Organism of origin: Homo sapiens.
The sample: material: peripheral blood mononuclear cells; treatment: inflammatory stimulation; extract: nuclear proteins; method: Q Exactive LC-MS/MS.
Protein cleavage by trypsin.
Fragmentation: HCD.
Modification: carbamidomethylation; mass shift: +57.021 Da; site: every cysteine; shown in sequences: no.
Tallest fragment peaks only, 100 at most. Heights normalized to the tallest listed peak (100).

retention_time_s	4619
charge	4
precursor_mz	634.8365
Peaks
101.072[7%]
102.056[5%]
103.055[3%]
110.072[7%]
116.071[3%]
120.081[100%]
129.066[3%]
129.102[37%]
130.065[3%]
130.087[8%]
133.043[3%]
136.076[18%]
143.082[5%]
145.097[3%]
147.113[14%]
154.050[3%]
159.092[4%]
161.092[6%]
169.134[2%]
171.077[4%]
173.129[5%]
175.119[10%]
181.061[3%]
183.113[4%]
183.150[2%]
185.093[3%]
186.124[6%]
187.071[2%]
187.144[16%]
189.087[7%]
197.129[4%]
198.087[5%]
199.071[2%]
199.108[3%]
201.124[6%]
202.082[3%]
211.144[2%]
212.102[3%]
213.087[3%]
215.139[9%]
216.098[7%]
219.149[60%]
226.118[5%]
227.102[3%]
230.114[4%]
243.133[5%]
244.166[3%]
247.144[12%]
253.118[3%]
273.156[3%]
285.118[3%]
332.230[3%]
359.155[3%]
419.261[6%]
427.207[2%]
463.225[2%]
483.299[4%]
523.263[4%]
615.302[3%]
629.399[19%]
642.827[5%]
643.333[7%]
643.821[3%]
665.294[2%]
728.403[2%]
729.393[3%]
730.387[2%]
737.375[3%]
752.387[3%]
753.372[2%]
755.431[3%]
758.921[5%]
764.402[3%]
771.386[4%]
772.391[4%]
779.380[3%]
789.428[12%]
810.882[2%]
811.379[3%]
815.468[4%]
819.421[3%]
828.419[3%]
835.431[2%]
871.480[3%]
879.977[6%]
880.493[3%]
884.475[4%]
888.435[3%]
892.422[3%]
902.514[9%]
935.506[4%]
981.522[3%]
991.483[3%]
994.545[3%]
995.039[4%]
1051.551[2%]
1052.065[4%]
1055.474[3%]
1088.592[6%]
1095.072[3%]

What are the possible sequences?
FVTSNTQELGKDKWLCPLSGKK (99%)

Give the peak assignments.
101.072 (immonium Q) | 102.056 (immonium E) | 120.081 (immonium F) | 129.102 (y1-H2O) | 130.087 (y1-NH3) | 133.043 (immonium C(cam)) | 147.113 (y1) | 159.092 (immonium W) | 161.092 (TS-CO internal) | 171.077 (TS-H2O internal) | 173.129 (VT-CO internal) | 183.113 (VT-H2O internal) | 183.150 (PL-CO internal) | 186.124 (GK internal) | 189.087 (TS internal) | 198.087 (NT-H2O internal) | 201.124 (VT internal) | 202.082 (SN internal) | 211.144 (PL internal) | 212.102 (TQ-H2O internal) | 215.139 (EL-CO internal) | 216.098 (NT internal) | 219.149 (a2) | 230.114 (TQ internal) | 243.133 (EL internal) | 247.144 (b2) | 273.156 (SGK internal) | 332.230 (y3) | 359.155 (TQE internal) | 419.261 (y4) | 629.399 (y6) | 730.387 (y19+++) | 758.921 (y13++) | 789.428 (y7) | 815.468 (y14++) | 879.977 (y15++) | 902.514 (y8) | 935.506 (y16-NH3++) | 994.545 (y17++) | 995.039 (y17++ 13C) | 1051.551 (y18++) | 1088.592 (y9) | 1095.072 (y19++)

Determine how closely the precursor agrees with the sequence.
The m/z calculates to 634.8362, so the error is +0.5 ppm.

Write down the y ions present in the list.
y1, y3, y4, y6, y7, y8, y9, y13, y14, y15, y17, y18 and y19.

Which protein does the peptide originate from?
Serrate RNA effector molecule homolog (SRRT, Q9BXP5), residues 700 to 721.